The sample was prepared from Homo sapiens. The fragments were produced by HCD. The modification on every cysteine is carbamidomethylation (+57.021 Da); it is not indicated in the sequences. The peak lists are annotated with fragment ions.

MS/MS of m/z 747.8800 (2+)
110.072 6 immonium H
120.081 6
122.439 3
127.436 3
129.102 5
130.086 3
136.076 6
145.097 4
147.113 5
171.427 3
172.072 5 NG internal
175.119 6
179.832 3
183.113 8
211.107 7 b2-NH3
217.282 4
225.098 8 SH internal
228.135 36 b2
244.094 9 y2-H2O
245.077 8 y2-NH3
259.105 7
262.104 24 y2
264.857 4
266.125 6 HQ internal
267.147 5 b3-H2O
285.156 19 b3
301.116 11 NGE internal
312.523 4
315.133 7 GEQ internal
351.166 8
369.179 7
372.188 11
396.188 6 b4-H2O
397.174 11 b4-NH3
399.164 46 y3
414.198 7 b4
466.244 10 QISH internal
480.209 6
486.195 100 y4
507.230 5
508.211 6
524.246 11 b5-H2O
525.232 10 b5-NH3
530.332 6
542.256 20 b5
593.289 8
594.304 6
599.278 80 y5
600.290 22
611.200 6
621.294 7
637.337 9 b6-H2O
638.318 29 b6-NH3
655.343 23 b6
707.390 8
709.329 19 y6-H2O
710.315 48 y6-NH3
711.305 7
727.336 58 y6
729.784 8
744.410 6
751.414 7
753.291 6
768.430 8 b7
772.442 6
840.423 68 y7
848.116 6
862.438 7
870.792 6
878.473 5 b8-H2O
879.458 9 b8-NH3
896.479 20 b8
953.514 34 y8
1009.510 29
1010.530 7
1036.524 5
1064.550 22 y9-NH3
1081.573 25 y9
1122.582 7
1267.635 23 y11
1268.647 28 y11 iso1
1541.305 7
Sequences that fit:
  INGEQLLQISHQD, near certain, 99%
Chemical formula: C63H103N19O23; Theoretical neutral mass: 1493.7474 Da; Precursor mass error: -1.3 ppm; Bonds covered: 10 of 12; Neutral mass: 1493.745 Da